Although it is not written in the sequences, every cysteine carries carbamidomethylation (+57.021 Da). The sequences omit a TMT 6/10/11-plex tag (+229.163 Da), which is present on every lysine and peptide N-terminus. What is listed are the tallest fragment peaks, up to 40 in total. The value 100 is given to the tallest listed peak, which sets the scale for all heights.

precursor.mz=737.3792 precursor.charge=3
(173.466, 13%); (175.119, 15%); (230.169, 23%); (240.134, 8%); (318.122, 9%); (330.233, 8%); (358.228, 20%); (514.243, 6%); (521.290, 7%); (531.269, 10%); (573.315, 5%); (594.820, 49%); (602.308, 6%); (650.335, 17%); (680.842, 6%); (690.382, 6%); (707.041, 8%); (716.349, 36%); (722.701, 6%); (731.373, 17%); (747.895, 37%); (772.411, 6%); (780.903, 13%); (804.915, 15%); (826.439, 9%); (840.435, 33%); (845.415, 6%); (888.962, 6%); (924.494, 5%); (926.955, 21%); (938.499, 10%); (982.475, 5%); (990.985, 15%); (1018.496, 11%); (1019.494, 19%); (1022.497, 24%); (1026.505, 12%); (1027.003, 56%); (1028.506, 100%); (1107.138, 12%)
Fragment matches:
- 175.119: y1
- 531.269: y4
- 602.308: y5
- 716.349: y6
- 594.820: y8(2+)
- 680.842: y10(2+)
- 731.373: y11(2+)
- 780.903: y12(2+)
- 845.415: y13(2+)
- 926.955: y14(2+)
- 358.228: b1
- 521.290: b2
- 650.335: b3
- 1022.497: b7
- 690.382: b8(2+)
- 747.895: b9(2+)
- 804.915: b10(2+)
- 840.435: b11(2+)
- 888.962: b12(2+)
- 938.499: b13(2+)
- 318.122: y2-17
- 514.243: y4-17
- 330.233: a1
- 230.169: cleaved tag
Best match: QYEVTGDKDNAPVCR (almost certain)
Mods: only the fixed ones | Formula: C88[13C]8H154N24[15N]2O31S | Calculated mass: 2209.1203 Da | Mass error: -2.1 ppm | Matched intensity: 58% | Backbone bonds with an ion: 13 of 14 | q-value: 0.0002 | Observed mass: 2209.116 Da | Order not fixed by the main ion series: G6-D7

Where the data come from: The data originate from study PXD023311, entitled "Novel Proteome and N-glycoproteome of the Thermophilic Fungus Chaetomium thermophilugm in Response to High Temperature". The biological material was derived from Thermochaetoides thermophila. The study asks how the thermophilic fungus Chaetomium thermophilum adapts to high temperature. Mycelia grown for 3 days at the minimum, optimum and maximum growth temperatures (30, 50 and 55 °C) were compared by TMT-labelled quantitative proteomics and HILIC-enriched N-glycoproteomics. Conditions of this sample: strain: CGMCC 3.17990; material: mycelium; medium: CCM medium; time: 3 days growth; temperature: 30, 50 and 55 °C mixed in one TMT set; fraction: 10. Enzyme: trypsin. Spectra from Q Exactive Plus, fragmentation method HCD.